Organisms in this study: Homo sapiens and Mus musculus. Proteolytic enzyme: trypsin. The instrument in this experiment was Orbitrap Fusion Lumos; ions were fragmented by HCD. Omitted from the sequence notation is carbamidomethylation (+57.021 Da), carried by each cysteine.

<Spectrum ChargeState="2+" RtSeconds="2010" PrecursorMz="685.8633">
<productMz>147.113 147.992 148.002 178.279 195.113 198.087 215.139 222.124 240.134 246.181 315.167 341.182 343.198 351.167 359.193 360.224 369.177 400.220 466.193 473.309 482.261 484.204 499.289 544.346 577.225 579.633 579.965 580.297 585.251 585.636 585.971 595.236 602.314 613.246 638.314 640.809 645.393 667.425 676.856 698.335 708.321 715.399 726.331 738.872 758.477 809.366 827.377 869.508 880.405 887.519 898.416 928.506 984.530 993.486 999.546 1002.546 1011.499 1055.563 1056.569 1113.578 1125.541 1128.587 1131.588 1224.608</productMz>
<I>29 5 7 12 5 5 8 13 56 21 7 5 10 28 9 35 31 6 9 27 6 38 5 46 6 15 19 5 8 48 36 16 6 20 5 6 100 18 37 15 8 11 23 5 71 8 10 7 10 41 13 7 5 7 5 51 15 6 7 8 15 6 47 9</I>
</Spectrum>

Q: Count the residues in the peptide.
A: Residue count: 12.

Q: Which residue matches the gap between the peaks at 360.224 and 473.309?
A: The observed gap, 113.085, agrees with the residue mass of leucine or isoleucine (L/I), 113.084.

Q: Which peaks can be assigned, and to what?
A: 147.11 y1 +K; 246.18 y2 +V; 360.22 y3 +N; 473.31 y4 +L; 544.35 y5 +A; 645.39 y6 +T; 758.48 y7 +L; 887.52 y8 +E; 1002.55 y9 +D; 1131.59 y10 +E; 240.13 b2 +[Gln->pyro-Glu]-QK; 369.18 b3 +E; 484.20 b4 +D; 613.25 b5 +E; 726.33 b6 +L; 827.38 b7 +T; 898.42 b8 +A; 1011.50 b9 +L; 1125.54 b10 +N; 1224.61 b11 +V; 343.20 y3-NH3; 869.51 y8-H2O; 984.53 y9-H2O; 1113.58 y10-H2O; 222.12 b2-H2O; 351.17 b3-H2O; 466.19 b4-H2O; 595.24 b5-H2O; 708.32 b6-H2O; 809.37 b7-H2O; 880.41 b8-H2O; 993.49 b9-H2O; 341.18 a3; 585.25 a5; 698.34 a6; 676.86 precursor-H2O++; 215.14 internal-LT; 400.22 internal-TALN

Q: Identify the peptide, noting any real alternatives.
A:
#1 [Gln->pyro-Glu]-QKEDELTALNVK, 99%

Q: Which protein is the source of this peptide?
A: Mediator of RNA polymerase II transcription subunit 12 (MED12, Q93074, Homo sapiens), residues 31 to 42 (not unique: other genes encoding it, 1).